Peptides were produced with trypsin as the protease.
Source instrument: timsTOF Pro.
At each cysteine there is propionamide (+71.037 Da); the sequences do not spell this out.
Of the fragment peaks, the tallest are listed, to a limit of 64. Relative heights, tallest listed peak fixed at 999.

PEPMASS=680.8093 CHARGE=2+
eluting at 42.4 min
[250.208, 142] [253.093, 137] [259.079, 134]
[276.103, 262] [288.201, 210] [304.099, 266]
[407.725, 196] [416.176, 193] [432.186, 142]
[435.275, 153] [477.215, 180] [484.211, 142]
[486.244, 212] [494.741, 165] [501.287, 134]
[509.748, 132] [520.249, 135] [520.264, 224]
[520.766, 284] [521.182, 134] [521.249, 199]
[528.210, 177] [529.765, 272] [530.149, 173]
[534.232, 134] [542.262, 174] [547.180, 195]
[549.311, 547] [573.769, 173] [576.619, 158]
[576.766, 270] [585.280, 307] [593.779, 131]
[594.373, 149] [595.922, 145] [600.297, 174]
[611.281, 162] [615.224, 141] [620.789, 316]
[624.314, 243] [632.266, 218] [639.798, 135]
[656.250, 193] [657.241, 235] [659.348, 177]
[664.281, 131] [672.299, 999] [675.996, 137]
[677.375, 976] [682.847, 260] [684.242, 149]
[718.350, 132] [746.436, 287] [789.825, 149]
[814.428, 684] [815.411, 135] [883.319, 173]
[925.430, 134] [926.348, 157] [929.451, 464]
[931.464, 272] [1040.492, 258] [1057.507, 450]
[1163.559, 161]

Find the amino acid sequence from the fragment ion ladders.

The precursor, m/z 680.8093 with charge state 2+, has neutral mass 1359.604 Da.

y series | from C-terminus | start H2O + H+ (19.018):
y2 288.201: +269.183 = perhaps L/I + R (order unknown)
y3 435.275: +147.074 = F
y4 549.311: +114.036 = N
y5 677.375: +128.064 = Q
y6 814.428: +137.053 = H
y7 929.451: +115.023 = D
y8 1057.507: +128.056 = Q
Step from the final y ion to the whole peptide (MH+): 303.10 = perhaps C(+71.04) + E (order unknown)

The b ladder begins at 1.007 (a proton) and is read from the N-terminus:
b2 304.099: +303.092 = perhaps C(+71.04) + E (order unknown)
b4 547.180: +243.081 = perhaps D + Q, or E + N, or G + W (order unknown)
b5 684.242: +137.062 = H
b7 926.348: +242.106 = perhaps N + Q (order unknown)
Whole peptide (MH+, less water) minus the last b ion: 416.25 = a gap, not read here

From these steps alone: (303.092 Da)QDHQNF(269.183 Da).

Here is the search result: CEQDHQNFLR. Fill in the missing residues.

Gap 303.092 -> C[Propionamide]E (303.089)
Gap 269.183 -> LR (269.185)
Total: 1359.599 Da calculated, 1359.604 Da from the precursor.

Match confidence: 99%
Interpreted peaks: 253.09 [internal DH], 276.10 [a2], 288.20 [y2], 304.10 [b2], 407.73 [y6(2+)], 435.28 [y3], 520.26 [y8-H2O(2+)], 520.77 [y8-H2O(2+) isotope], 528.21 [b8-H2O(2+)], 530.15 [b4-NH3], 547.18 [b4], 549.31 [y4], 585.28 [y9-NH3(2+)], 593.78 [y9(2+)], 672.30 [precursor-NH3(2+)], 677.38 [y5], 684.24 [b5], 814.43 [y6], 926.35 [b7], 929.45 [y7], 1040.49 [y8-NH3], 1057.51 [y8]